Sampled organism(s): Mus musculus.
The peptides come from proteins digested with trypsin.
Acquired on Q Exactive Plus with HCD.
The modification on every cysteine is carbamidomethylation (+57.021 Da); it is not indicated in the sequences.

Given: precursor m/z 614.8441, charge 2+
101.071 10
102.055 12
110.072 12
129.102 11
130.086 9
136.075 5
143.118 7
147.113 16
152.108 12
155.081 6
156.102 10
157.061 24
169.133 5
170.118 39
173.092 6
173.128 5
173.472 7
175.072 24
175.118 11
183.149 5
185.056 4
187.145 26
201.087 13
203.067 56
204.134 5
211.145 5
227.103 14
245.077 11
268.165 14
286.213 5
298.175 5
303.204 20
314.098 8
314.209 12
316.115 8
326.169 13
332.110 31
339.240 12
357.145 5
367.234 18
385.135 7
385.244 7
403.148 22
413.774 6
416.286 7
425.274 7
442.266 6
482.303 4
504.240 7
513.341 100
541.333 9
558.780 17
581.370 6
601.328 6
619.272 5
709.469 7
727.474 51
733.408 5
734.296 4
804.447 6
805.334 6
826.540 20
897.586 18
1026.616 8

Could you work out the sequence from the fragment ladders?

The precursor sits at m/z 614.8441 with charge 2+, so the neutral mass is 1227.674 Da.

Take water plus a proton (19.018) as the start and read the y series from the C-terminus:
y1 147.113: +128.095 = K
y 303.204: +156.091 = perhaps R, or G + V (order unknown)
y 416.286: +113.082 = L/I
y 513.341: +97.055 = P
y 727.474: +214.133 = perhaps L/I + T (order unknown)
y 826.540: +99.066 = V
y 897.586: +71.046 = A
y 1026.616: +129.030 = E
Beyond the last y ion, up to the whole peptide (MH+): 202.06 = perhaps A + M, or D + S (order unknown)

Here is the b series, read from the N-terminus and starting from a proton (1.007):
b2 203.067: +202.060 = perhaps A + M, or D + S (order unknown)
b3 332.110: +129.043 = E
b4 403.148: +71.038 = A

From these steps alone: [gap 202.060]EAV[gap 214.133]PL[gap 156.091]K. Any L could be I.

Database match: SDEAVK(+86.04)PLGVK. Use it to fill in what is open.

The gap of 202.060 is SD, calculated 202.059.
The gap of 214.133 is K(+86.04), calculated 214.132.
The gap of 156.091 is GV, calculated 156.090.
Calculated mass 1227.671 Da; observed 1227.674 Da.

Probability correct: 90%
Peak assignments: y5 513.341 | b2 203.067 | y6 727.474 | b3 332.110 | a2 175.072 | b4 403.148 | y3 303.204 | y7 826.540 | y8 897.586 | int PLGV 367.234 | y1 147.113 | int PLG 268.165 | int EA 201.087 | int VK(+86.04) 314.209 | Imm-E 102.055 | y1-H2O 129.102 | int DE 245.077 | y1-NH3 130.086 | int DEA 316.115 | y9 1026.616 | b3-H2O 314.098 | int AVK(+86.04) 385.244 | int K(+86.04)PL 425.274 | b4-H2O 385.135 | y4 416.286 | y7 2+ 413.774 | int EA-CO 173.092 | int VK(+86.04)-CO 286.213 | int PL-CO 183.149 | int PL 211.145 | int AVK(+86.04)P 482.303 | b2-H2O 185.056